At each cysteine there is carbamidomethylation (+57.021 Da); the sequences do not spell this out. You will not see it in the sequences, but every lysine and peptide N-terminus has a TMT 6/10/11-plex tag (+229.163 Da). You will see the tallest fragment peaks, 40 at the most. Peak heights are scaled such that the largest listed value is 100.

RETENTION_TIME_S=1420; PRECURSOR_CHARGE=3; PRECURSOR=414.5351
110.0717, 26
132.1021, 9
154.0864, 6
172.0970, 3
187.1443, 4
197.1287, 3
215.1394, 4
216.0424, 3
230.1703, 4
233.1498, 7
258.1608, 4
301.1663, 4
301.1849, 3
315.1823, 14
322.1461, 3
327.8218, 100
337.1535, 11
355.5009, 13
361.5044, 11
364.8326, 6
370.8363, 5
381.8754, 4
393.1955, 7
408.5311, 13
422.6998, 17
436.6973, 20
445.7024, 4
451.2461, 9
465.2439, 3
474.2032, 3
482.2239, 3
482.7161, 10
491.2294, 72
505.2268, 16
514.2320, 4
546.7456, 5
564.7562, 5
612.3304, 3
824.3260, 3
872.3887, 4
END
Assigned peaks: 132.1021 y1, 233.1498 y2, 258.1608 b2++, 315.1823 b3++, 872.3887 b4, 436.6973 b4++, 505.2268 b5++, 215.1394 y2-H2O, 612.3304 b3-NH3, 546.7456 b6-H2O++, 381.8754 prec-H3PO4+++, 408.5311 prec-H2O+++, 110.0717 immonium H, 216.0424 immonium Y(ph), 230.1703 tag ion
Possible sequences:
1. ERNY[+79.9663]HTL, 0.99
PTMs: phosphorylation on Y4
Calculated monoisotopic mass: 1240.5804 Da
Mass error: +2.4 ppm
Measured neutral mass: 1240.583 Da
Order not fixed by the main ion series: E1-R2

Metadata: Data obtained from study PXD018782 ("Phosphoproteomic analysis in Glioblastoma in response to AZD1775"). Organism of origin: Homo sapiens. Recorded for this sample: strain: patient-derived xenograft line GBM22; material: glioblastoma xenograft tumour tissue; health: glioblastoma; method: TMT6plex labelling. Enzymatic digestion was performed using trypsin. Which fragmentation method? HCD.